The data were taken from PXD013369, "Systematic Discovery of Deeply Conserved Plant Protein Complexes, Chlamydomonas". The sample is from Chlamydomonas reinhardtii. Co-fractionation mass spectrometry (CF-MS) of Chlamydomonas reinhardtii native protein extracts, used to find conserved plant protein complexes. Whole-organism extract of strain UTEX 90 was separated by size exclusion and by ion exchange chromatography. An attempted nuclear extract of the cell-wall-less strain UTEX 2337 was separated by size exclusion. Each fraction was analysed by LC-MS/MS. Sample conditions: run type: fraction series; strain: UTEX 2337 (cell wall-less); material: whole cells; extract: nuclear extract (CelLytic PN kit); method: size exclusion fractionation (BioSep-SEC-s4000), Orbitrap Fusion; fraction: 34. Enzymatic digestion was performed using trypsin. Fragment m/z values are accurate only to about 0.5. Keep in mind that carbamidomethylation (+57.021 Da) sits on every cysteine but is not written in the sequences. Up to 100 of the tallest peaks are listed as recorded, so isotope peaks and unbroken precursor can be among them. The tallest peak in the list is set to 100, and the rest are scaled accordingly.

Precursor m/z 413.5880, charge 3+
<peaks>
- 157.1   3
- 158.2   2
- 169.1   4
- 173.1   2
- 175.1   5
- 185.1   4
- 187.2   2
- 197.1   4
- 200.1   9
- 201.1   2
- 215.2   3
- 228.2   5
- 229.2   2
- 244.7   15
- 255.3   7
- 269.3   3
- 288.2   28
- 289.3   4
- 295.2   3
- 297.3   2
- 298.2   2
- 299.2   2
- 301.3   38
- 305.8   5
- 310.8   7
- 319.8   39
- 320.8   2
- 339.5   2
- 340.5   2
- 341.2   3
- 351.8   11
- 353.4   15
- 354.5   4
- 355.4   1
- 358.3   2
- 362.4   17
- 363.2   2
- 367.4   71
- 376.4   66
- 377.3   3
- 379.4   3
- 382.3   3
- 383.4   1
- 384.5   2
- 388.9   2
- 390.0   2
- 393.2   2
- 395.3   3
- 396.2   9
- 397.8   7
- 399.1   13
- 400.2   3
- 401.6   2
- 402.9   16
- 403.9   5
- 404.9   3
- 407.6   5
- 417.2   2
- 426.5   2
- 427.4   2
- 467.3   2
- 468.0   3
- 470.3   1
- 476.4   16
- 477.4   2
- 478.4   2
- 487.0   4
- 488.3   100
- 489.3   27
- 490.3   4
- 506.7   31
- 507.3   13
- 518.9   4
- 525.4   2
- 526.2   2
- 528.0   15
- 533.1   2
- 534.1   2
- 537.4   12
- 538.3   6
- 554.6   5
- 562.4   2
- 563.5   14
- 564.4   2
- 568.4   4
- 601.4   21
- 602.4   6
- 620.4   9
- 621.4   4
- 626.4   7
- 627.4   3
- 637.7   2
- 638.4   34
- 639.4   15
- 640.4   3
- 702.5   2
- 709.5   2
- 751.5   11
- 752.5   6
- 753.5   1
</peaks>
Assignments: 175.1 [y(1)+ +R], 288.2 [y(2)+ +L], 488.3 [y(4)+ +AE], 244.7 [y(4)++], 601.4 [y(5)+ +L], 301.3 [y(5)++], 702.5 [y(6)+ +T], 351.8 [y(6)++], 528.0 [y(9)++ +RPV], 563.5 [y(10)++ +A], 185.1 [b(2)+ +LA], 341.2 [b(3)+ +R], 537.4 [b(5)+ +PV], 638.4 [b(6)+ +T], 319.8 [b(6)++], 751.5 [b(7)+ +L], 376.4 [b(7)++], 476.4 [b(9)++ +AE], 620.4 [b(6)-H2O+], 367.4 [b(7)-H2O++], 402.9 [b(8)-H2O++], 489.3 [y(4)+ iso1], 602.4 [y(5)+ iso1], 639.4 [b(6)+ iso1], 752.5 [b(7)+ iso1]
Call: LARPVTLAELR
Match probability: 0.99
Close rivals: nothing close
Monoisotopic mass: 1237.7507 Da
Error: -6.8 ppm
Share of listed intensity explained: 66%
Bond coverage: 8 of 10
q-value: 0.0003
Taxon: Chlamydomonas reinhardtii
Observed mass: 1237.742 Da
Order not shown by the fragments: P4-V5, A8-E9